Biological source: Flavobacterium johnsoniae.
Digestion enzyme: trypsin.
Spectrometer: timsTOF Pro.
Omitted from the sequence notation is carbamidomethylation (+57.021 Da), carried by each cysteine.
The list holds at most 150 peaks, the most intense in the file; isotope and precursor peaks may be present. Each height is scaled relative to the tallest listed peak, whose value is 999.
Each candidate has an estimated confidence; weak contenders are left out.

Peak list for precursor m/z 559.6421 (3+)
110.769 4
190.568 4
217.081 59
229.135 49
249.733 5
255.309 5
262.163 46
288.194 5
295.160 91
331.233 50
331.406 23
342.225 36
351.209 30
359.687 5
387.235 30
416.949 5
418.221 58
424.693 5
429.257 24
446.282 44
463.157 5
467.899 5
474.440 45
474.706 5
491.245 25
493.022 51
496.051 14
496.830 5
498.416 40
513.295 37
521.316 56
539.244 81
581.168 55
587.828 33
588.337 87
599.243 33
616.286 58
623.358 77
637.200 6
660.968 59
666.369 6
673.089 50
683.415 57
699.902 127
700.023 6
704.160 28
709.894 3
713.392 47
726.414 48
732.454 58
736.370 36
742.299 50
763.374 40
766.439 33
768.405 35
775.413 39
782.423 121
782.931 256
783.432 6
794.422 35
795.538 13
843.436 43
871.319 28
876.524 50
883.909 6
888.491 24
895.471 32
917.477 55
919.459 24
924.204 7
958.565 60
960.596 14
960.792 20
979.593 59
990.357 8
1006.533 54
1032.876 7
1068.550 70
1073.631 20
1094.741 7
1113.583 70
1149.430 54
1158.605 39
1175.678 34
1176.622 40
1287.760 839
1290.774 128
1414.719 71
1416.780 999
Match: LFEITDLNRPFALK (fair, 80%) / another sequence or form (speculative, 20%)
Labelled peaks: 331.23 is y3+, 958.57 is y8+, 1073.63 is y9+, 587.83 is y10++, 1287.76 is y11+, 1416.78 is y12+, 782.42 is y13++, 699.90 is y12-H2O++, 217.08 is int(TD), 491.25 is int(FEIT)